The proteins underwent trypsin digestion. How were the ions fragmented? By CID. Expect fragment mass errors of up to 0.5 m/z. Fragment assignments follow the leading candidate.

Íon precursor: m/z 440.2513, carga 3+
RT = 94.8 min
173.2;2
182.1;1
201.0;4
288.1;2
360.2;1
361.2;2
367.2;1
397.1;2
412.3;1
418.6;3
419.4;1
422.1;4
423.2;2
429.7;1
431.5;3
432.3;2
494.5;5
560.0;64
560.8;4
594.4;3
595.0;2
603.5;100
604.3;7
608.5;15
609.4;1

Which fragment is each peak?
{"y3 +ITK": 361.2, "y8++": 494.5, "y9++ +M": 560.0, "y10++ +S": 603.5, "b2 +IS": 201.0, "b7++": 422.1, "y10-H2O++": 594.4, "a2": 173.2}

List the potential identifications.
1) ISMEILRDITK | 0.99

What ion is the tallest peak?
Ion y10++ is the peak at m/z 603.5: the last 10 residues (SMEILRDITK), charge 2+.